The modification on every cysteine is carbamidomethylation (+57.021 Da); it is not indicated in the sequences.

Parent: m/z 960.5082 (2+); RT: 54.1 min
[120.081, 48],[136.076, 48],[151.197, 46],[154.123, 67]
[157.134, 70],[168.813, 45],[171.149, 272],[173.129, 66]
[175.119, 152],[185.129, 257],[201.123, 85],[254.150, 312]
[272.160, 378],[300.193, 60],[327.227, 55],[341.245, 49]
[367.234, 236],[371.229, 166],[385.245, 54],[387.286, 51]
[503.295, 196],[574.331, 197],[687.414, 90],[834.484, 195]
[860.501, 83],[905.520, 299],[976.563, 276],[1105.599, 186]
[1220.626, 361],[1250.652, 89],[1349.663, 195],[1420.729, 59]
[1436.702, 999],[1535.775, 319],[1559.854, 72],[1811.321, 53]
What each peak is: 120.081: imm. F | 157.134: a2 | 173.129: int. SL-CO | 175.119: y1 | 185.129: b2 | 201.123: int. SL | 254.150: b3-H2O | 272.160: b3 | 300.193: int. SLV | 367.234: b4-H2O | 371.229: int. ASLV | 385.245: b4 | 503.295: y4 | 574.331: y5 | 687.414: y6 | 834.484: y7 | 905.520: y8 | 976.563: y9 | 1105.599: y10 | 1220.626: y11 | 1349.663: y12 | 1436.702: y13 | 1535.775: y14
Candidate peptides:
- IASLVSEDEAAFLASLQR - 0.99
Modifications: none; Elemental formula: C84H138N22O29; Calculated monoisotopic mass: 1919.0000 Da; Share of listed intensity explained: 84%; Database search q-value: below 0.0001; Protein match: Alanine--tRNA ligase, mitochondrial (Aars2, Q14CH7); Protein positions: 392-409; Organism: Mus musculus

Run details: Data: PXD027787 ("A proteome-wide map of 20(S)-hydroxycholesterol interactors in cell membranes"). The sample was taken from Mus musculus. Recorded for this sample: strain: NIH3T3; material: cell lysate; extract: biotinylated 20(S)-hydroxycholesterol probe pulldown. The protease used was trypsin. Method used for fragmentation: HCD.